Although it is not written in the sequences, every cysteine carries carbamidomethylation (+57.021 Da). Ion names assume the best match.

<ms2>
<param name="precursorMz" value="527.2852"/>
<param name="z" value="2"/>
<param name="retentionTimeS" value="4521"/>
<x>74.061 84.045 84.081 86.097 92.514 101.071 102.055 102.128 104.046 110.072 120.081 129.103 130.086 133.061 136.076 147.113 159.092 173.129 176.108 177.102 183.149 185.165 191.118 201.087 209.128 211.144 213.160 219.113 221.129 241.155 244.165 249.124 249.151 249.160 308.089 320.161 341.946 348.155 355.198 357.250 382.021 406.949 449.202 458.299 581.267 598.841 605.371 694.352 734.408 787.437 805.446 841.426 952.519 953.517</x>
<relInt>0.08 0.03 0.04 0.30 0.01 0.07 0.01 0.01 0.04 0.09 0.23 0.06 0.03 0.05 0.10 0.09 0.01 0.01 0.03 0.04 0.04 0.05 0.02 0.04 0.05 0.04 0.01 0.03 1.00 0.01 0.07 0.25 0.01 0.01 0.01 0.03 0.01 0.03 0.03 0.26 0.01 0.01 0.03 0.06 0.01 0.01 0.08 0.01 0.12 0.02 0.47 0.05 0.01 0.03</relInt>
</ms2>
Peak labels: a2 at 221.13, y7 at 805.45, imm L/I at 86.10, y3 at 357.25, b2 at 249.12, imm F at 120.08, y6 at 734.41, y1 at 147.11, a1 at 74.06, y5 at 605.37, y1-18 at 129.10, y4 at 458.30, PL-28 internal at 183.15, AE internal at 201.09, PL internal at 211.14, imm K-17 at 84.08, FA internal at 219.11, y1-17 at 130.09, b3 at 320.16, imm E-18 at 84.05, FAE internal at 348.16, b4 at 449.20, y7-18 at 787.44, FA-28 internal at 191.12, y8 at 952.52, imm E at 102.06
Rank 1: TFAEFTPLK
Probability: 0.99
PTMs: none | Calculated mass: 1052.5542 Da | Backbone bonds with an ion: 7 of 8 | Observed mass: 1052.556 Da | Residues whose order the peaks leave open: P7-L8

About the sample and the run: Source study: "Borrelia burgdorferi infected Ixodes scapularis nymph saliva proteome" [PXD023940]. Cleaved with trypsin. Instrument of acquisition: Q Exactive.